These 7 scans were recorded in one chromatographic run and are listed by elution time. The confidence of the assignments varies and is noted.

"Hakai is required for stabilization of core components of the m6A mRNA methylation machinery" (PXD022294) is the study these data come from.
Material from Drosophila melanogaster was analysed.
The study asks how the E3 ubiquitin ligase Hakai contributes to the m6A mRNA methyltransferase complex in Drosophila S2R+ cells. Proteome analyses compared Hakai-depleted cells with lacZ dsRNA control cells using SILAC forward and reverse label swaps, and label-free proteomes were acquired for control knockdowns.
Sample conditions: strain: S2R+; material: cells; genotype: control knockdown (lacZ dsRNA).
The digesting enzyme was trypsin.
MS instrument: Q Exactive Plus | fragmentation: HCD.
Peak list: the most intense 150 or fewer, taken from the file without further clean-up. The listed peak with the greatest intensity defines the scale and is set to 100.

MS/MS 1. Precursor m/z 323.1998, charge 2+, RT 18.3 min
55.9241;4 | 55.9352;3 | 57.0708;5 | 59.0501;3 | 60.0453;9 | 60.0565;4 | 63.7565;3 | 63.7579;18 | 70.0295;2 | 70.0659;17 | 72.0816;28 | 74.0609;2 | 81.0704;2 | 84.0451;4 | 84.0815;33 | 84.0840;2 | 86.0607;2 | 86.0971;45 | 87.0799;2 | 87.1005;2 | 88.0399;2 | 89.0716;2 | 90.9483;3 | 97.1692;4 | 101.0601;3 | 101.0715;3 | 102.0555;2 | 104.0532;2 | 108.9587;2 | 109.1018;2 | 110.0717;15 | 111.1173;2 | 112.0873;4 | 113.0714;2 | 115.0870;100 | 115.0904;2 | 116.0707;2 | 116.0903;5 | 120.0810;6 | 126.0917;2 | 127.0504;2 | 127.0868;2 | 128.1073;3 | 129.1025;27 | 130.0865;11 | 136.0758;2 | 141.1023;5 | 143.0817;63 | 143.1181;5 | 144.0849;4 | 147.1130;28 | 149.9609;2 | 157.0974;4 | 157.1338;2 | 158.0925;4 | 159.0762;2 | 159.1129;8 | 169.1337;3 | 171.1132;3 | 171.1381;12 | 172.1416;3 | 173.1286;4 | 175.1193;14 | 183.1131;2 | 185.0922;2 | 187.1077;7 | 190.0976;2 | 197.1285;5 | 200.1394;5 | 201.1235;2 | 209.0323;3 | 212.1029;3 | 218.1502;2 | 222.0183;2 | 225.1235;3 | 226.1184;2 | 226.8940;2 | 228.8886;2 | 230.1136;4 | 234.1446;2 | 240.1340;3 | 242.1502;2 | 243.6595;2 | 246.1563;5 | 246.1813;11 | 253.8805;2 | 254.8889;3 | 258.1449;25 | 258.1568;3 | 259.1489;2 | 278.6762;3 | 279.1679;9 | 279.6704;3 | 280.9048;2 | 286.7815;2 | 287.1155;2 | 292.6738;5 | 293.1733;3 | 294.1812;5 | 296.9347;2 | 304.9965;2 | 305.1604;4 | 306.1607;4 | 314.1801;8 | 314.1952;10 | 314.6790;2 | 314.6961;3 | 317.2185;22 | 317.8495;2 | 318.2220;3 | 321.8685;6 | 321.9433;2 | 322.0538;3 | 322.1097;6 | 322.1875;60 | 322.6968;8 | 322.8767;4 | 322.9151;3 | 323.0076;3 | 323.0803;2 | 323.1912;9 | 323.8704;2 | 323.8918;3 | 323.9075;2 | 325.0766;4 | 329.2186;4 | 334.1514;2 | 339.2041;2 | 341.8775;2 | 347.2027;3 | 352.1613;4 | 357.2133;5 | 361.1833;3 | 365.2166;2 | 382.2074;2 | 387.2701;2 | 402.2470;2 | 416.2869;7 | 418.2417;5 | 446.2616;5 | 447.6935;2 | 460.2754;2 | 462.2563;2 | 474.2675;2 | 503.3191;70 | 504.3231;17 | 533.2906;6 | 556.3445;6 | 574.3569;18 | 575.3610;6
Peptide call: AASVAVK 0.95
Error: -1.0 ppm
Fragment annotation:
| m/z | ion |
|---|---|
| 60.0453 | immonium S |
| 72.0816 | immonium V |
| 84.0815 | immonium K-NH3 |
| 115.0870 | a2 |
| 116.0903 | a2 isotope |
| 129.1025 | y1-H2O |
| 130.0865 | y1-NH3 |
| 143.0817 | b2 |
| 143.1181 | int(VA-CO) |
| 144.0849 | b2 isotope |
| 147.1130 | y1 |
| 159.0762 | int(AS) |
| 159.1129 | int(SV-CO) |
| 171.1132 | int(VA) |
| 187.1077 | int(SV) |
| 212.1029 | b3-H2O |
| 230.1136 | b3 |
| 240.1340 | int(ASV-H2O) |
| 246.1813 | y2 |
| 258.1449 | int(ASV) |
| 259.1489 | int(ASV) isotope |
| 278.6762 | y6-H2O^2 |
| 279.1679 | y6-NH3^2 |
| 279.6704 | y6-NH3^2 isotope |
| 314.1952 | p-H2O^2 |
| 314.6961 | p-H2O^2 isotope |
| 317.2185 | y3 |
| 318.2220 | y3 isotope |
| 357.2133 | int(SVAV) |
| 382.2074 | b5-H2O |
| 416.2869 | y4 |
| 503.3191 | y5 |
| 504.3231 | y5 isotope |
| 556.3445 | y6-H2O |
| 574.3569 | y6 |
| 575.3610 | y6 isotope |

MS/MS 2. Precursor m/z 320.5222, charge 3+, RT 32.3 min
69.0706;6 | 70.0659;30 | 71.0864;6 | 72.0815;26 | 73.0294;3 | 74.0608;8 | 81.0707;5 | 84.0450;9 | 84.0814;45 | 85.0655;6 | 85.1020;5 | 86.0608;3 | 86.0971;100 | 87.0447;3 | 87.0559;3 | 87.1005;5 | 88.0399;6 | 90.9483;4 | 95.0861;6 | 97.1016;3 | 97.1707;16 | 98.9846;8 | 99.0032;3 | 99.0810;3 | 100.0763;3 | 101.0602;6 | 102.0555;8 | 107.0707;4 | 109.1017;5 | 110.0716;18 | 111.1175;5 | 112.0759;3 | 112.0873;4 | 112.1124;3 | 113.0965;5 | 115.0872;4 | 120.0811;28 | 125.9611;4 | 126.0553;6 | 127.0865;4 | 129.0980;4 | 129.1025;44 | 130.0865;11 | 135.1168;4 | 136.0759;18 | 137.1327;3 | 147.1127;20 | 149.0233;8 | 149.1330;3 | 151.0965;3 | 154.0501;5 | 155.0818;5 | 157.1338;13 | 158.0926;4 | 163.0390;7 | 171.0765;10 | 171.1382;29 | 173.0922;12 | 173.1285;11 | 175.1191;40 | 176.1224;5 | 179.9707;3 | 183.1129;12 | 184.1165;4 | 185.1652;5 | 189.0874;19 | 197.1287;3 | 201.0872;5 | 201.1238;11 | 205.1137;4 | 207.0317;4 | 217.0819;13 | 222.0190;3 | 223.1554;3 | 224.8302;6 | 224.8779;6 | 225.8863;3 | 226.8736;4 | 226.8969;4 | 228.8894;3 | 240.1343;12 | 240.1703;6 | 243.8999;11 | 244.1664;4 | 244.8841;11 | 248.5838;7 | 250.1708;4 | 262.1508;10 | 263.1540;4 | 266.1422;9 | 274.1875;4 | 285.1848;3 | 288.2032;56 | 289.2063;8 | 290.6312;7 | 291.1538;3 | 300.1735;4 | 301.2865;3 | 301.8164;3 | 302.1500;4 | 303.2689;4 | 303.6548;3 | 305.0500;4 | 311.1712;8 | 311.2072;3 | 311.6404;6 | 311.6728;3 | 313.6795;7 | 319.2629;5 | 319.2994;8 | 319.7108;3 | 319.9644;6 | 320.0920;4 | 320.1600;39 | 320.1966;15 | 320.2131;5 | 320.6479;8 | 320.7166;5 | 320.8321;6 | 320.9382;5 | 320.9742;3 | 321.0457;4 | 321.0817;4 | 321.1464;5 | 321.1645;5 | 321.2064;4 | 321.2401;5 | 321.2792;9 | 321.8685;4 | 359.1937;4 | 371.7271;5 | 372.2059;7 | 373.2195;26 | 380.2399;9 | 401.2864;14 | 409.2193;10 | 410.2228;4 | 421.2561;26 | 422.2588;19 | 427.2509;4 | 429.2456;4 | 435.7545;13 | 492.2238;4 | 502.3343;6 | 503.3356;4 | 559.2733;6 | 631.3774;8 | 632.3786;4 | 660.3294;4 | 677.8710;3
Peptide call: AEKETIIR 0.95
Error: +0.0 ppm
Fragment annotation:
| m/z | ion |
|---|---|
| 74.0608 | immonium T |
| 84.0450 | immonium E-H2O |
| 84.0814 | immonium K-NH3 |
| 86.0971 | immonium L/I |
| 87.1005 | immonium L/I isotope |
| 102.0555 | immonium E |
| 112.0873 | immonium R-NH3 |
| 158.0926 | y1-NH3 |
| 173.0922 | a2 |
| 175.1191 | y1 |
| 176.1224 | y1 isotope |
| 201.0872 | b2 |
| 288.2032 | y2 |
| 289.2063 | y2 isotope |
| 311.1712 | b3-H2O |
| 359.1937 | int(KET) |
| 371.7271 | y6-NH3^2 |
| 380.2399 | y6^2 |
| 401.2864 | y3 |
| 435.7545 | y7-H2O^2 |
| 502.3343 | y4 |
| 559.2733 | b5 |
| 631.3774 | y5 |
| 632.3786 | y5 isotope |

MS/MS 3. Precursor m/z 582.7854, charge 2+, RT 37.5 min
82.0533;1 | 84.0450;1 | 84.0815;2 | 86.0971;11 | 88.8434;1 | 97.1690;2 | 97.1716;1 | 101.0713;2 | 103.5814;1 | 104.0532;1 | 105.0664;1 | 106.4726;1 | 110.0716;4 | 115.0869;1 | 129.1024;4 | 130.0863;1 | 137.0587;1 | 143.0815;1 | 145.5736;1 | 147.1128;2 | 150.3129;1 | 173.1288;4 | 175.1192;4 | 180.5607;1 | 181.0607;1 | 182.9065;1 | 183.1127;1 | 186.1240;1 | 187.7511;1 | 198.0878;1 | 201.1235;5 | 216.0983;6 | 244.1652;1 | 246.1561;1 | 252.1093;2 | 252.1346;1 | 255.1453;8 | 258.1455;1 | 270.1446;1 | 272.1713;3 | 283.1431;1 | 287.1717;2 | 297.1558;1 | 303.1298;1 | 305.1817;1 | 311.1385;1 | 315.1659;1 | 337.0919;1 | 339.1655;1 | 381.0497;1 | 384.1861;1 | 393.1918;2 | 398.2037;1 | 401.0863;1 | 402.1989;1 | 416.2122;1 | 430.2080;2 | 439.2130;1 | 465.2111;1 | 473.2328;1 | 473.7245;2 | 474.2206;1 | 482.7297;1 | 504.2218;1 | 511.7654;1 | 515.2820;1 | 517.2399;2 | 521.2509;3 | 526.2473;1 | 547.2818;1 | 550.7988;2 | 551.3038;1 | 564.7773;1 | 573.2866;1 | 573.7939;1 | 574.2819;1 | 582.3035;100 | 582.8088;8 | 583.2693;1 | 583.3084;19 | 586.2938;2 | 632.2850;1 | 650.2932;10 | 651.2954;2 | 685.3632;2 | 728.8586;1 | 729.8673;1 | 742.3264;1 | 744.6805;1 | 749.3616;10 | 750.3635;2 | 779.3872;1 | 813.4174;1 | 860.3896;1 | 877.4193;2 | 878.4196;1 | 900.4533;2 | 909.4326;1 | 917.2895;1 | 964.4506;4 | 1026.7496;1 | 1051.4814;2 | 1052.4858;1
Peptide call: unknown

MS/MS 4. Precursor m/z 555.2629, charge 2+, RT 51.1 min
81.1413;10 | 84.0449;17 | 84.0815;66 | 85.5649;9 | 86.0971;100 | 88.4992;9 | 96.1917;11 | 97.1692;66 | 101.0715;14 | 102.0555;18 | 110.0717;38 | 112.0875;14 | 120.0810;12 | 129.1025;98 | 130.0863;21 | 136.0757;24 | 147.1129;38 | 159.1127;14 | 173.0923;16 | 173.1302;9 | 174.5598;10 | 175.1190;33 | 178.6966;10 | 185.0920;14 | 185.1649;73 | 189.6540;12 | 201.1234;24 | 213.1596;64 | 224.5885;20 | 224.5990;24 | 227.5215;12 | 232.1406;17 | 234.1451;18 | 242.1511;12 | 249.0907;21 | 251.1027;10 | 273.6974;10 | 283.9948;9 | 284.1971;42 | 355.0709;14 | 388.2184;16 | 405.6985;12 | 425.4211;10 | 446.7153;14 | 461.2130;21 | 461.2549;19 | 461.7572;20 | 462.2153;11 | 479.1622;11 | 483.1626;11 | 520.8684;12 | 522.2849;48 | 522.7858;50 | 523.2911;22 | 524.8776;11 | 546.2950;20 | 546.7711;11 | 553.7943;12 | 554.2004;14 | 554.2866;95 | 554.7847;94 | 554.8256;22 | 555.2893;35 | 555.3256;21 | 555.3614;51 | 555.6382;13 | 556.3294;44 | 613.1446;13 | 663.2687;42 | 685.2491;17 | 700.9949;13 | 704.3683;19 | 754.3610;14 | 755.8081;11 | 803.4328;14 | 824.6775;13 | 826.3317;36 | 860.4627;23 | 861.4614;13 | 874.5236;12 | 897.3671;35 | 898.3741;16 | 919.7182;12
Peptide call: unassigned

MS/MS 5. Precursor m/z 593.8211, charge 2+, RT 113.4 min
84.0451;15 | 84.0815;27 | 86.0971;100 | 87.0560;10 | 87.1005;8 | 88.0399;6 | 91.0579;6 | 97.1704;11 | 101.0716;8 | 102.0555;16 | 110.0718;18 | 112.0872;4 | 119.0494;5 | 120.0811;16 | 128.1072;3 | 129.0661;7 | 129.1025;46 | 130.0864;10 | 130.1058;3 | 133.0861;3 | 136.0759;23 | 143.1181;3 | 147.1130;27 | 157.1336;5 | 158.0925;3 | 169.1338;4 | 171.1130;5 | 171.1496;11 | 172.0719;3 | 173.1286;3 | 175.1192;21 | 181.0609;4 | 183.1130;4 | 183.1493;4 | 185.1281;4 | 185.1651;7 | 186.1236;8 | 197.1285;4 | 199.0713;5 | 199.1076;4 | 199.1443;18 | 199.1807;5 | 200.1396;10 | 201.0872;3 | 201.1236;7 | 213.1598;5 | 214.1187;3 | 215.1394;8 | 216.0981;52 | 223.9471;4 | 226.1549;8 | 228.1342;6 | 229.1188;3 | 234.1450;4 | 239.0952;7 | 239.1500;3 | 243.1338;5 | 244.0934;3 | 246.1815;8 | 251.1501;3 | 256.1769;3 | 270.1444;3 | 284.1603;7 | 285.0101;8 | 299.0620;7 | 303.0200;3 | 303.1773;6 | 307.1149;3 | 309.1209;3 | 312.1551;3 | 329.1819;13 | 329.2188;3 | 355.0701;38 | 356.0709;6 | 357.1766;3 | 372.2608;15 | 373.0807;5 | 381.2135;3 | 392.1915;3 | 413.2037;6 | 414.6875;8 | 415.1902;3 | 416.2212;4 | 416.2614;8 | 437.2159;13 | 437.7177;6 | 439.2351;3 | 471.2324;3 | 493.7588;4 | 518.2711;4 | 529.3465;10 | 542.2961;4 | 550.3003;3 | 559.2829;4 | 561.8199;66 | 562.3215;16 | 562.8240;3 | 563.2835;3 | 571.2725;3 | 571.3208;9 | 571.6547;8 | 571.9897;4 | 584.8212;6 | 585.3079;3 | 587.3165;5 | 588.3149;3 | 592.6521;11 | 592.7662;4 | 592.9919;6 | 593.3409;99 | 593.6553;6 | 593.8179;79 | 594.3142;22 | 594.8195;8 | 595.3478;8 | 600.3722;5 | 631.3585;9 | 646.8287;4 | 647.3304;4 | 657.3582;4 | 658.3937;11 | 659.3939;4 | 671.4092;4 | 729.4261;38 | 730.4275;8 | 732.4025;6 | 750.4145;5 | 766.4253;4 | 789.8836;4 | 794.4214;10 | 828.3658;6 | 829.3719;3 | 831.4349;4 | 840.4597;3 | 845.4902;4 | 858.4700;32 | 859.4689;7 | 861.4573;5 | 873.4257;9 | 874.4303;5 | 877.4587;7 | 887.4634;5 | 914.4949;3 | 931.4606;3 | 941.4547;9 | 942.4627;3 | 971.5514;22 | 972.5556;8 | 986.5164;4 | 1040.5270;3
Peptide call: TNLEAEIIQR 0.90
Error: -6.5 ppm
Fragment annotation:
| m/z | ion |
|---|---|
| 84.0451 | immonium E-H2O |
| 86.0971 | immonium L/I |
| 87.0560 | immonium N |
| 87.1005 | immonium L/I isotope |
| 101.0716 | immonium Q |
| 102.0555 | immonium E |
| 112.0872 | immonium R-NH3 |
| 158.0925 | y1-NH3 |
| 175.1192 | y1 |
| 199.0713 | b2-NH3 |
| 216.0981 | b2 |
| 303.1773 | y2 |
| 312.1551 | b3-NH3 |
| 329.1819 | b3 |
| 357.1766 | int(NLE) |
| 416.2614 | y3 |
| 529.3465 | y4 |
| 584.8212 | p-H2O^2 |
| 585.3079 | p-NH3^2 |
| 658.3937 | y5 |
| 659.3939 | y5 isotope |
| 729.4261 | y6 |
| 730.4275 | y6 isotope |
| 840.4597 | y7-H2O |
| 858.4700 | y7 |
| 859.4689 | y7 isotope |
| 971.5514 | y8 |
| 972.5556 | y8 isotope |

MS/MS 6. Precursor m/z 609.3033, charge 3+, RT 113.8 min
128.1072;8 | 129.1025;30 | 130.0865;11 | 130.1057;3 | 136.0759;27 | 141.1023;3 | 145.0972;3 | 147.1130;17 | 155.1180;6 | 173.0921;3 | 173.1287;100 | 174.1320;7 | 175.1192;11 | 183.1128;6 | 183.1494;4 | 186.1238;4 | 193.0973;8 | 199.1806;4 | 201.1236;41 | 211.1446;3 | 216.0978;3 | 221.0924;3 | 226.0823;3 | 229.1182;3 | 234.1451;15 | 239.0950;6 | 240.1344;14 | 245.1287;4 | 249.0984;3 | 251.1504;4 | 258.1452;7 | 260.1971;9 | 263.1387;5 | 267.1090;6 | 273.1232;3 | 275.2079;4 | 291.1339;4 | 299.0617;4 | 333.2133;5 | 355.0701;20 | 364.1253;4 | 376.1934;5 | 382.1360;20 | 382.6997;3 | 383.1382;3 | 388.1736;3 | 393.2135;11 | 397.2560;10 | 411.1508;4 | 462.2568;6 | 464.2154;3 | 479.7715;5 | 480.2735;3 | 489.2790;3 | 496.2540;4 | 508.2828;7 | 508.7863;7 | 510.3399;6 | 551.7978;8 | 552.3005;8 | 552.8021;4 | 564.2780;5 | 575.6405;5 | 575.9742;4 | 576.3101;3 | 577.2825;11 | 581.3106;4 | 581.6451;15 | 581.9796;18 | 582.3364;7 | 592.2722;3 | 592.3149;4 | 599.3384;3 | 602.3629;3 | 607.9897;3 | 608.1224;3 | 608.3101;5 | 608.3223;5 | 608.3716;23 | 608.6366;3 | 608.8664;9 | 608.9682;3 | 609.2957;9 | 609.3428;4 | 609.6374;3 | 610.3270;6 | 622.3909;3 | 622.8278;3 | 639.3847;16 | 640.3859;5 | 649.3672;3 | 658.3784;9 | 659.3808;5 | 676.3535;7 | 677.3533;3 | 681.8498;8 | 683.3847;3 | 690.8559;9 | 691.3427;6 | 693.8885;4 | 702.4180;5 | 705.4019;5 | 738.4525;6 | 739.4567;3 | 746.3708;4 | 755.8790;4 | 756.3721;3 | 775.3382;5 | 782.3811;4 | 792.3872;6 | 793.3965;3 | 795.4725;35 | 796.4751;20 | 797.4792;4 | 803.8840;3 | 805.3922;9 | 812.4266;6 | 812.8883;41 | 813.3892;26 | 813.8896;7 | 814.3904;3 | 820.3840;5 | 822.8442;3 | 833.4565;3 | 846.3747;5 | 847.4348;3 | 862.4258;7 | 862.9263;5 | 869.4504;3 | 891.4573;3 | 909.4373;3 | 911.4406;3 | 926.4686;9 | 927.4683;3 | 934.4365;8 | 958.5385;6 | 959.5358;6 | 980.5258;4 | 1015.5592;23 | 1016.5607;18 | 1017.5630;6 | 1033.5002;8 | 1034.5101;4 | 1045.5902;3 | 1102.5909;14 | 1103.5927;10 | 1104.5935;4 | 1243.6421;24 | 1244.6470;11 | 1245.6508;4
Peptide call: TVDEHPIVEEVDEVSK selected as M+1 0.90
Fragment annotation:
| m/z | ion |
|---|---|
| 129.1025 | y1-H2O |
| 130.0865 | y1-NH3 |
| 130.1057 | y1-H2O isotope |
| 147.1130 | y1 |
| 173.1287 | a2 |
| 174.1320 | a2 isotope |
| 183.1128 | b2-H2O |
| 201.1236 | b2 |
| 234.1451 | y2 |
| 333.2133 | y3 |
| 364.1253 | int(DEH-H2O) |
| 382.1360 | int(DEH) |
| 383.1382 | int(DEH) isotope |
| 462.2568 | y4 |
| 577.2825 | y5 |
| 608.9682 | p^3 |
| 676.3535 | y6 |
| 677.3533 | y6 isotope |
| 681.8498 | y12-H2O^2 |
| 690.8559 | y12^2 |
| 746.3708 | y13-H2O^2 |
| 792.3872 | b7 |
| 793.3965 | b7 isotope |
| 803.8840 | y14-H2O^2 |
| 805.3922 | y7 |
| 812.8883 | y14^2 |
| 813.3892 | y14^2 isotope |
| 813.8896 | y14^2 2nd isotope |
| 814.3904 | y14^2 3rd isotope |
| 862.4258 | y15^2 |
| 862.9263 | y15^2 isotope |
| 891.4573 | b8 |
| 934.4365 | y8 |
| 1033.5002 | y9 |
| 1034.5101 | y9 isotope |
| 1243.6421 | y11 |
| 1244.6470 | y11 isotope |
| 1245.6508 | y11 2nd isotope |

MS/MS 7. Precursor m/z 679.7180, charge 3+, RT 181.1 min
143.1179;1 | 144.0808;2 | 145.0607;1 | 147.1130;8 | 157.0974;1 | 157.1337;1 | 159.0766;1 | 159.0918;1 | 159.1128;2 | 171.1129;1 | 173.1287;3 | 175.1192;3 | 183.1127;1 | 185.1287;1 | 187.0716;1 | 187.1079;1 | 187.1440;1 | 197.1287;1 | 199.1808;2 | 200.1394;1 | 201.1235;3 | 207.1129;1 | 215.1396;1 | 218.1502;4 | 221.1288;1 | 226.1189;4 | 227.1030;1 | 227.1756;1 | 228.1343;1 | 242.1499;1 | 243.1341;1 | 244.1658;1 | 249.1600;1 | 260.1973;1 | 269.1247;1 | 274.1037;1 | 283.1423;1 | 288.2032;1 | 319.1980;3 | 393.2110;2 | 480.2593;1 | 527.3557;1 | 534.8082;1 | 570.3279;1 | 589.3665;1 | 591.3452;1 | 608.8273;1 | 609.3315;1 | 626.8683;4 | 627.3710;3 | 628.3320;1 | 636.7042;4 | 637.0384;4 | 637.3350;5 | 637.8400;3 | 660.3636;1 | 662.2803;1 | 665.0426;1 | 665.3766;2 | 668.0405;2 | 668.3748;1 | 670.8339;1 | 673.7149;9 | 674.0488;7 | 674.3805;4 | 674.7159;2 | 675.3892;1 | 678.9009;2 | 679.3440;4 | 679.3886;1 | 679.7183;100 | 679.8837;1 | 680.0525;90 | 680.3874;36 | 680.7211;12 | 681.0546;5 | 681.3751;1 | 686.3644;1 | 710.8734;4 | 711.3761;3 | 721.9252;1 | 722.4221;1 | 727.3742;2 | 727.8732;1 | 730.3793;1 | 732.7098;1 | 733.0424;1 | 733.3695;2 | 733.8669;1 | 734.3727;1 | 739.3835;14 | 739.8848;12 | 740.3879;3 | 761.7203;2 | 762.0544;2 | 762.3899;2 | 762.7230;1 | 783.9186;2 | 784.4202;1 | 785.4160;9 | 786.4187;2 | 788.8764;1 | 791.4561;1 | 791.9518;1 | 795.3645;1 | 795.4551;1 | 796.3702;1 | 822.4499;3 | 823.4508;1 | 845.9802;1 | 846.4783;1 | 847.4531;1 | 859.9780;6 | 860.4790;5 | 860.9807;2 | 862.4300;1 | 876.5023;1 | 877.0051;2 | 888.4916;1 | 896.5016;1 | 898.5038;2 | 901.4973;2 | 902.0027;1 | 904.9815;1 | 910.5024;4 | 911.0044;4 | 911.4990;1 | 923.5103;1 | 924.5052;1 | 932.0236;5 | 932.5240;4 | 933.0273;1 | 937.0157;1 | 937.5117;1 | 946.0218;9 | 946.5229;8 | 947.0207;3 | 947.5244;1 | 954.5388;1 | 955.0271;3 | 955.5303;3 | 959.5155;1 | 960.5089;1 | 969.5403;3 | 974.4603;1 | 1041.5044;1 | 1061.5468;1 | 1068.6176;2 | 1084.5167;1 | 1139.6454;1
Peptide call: unidentified